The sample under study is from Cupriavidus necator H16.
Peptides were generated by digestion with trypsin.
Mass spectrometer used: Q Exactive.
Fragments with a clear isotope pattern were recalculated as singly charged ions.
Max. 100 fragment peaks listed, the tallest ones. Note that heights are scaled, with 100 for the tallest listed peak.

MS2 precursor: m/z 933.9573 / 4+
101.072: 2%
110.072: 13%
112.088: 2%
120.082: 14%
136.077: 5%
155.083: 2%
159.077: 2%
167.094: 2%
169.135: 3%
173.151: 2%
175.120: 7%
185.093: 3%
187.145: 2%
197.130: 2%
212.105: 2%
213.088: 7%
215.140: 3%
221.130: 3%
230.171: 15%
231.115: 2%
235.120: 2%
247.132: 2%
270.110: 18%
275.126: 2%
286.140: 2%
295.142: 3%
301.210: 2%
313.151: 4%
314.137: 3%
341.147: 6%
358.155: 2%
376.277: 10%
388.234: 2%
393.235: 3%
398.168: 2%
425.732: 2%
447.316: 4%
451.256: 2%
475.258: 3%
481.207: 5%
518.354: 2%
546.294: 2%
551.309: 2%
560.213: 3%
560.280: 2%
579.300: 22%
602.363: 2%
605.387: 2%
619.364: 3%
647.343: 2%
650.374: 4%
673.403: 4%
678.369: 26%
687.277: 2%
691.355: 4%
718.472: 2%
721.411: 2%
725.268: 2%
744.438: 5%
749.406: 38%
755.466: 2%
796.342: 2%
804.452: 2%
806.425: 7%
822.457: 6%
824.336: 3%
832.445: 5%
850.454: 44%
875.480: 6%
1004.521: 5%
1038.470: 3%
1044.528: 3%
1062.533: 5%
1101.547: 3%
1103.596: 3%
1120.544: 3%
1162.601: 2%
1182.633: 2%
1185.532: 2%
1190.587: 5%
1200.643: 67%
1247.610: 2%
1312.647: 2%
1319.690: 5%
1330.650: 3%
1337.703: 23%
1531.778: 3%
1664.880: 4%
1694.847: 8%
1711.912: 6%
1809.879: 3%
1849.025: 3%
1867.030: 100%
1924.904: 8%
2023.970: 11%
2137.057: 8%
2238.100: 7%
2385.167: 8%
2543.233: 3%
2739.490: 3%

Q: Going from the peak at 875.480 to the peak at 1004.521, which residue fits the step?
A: The match is glutamate (E): gap 129.041, residue mass 129.043.

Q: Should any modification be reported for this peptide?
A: Yes. Present: a TMT 6/10/11-plex tag on the N-terminus.

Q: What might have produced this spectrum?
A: (tmt)-YGEVATPDGAGTFTLVDDYGHHPVEMAATLAAAR [secure, 99%]

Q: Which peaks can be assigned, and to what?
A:
y1 +R	175.120
y4 +AAA	388.234
y6 +TL	602.363
y7 +A	673.403
y8 +A	744.438
y9 +M	875.480
y10 +E	1004.521
y11 +V	1103.596
y12 +P	1200.643
y13 +H	1337.703
y15 +GH	1531.778
y16 +Y	1694.847
y17 +D	1809.879
y18 +D	1924.904
y19 +V	2023.970
y20 +L	2137.057
y21 +T	2238.100
y22 +F	2385.167
y24 +GT	2543.233
b1 +(tmt)-Y	393.235
b3 +GE	579.300
b4 +V	678.369
b5 +A	749.406
b6 +T	850.454
b8 +PD	1062.533
b10 +GA	1190.587
b11 +G	1247.610
y12-H2O	1182.633
y13-H2O	1319.690
b6-H2O	832.445
b8-H2O	1044.528
b9-H2O	1101.547
b12-H2O	1330.650
a3	551.309
a4	650.374
a5	721.411
a6	822.457
a10	1162.601
int. GT	159.077
int. PV-CO	169.135
int. PD-CO	185.093
int. TL-CO	187.145
int. PV	197.130
int. PD	213.088
int. TL	215.140
int. HP	235.120
int. HH-CO	247.132
int. PDG	270.110
int. HH	275.126
int. GEV	286.140
int. TPD	314.137
int. PDGA	341.147
int. YGH	358.155
int. PDGAG	398.168
H immonium	110.072
R-NH3 immonium	112.088
F immonium	120.082
Y immonium	136.077
whole tag	230.171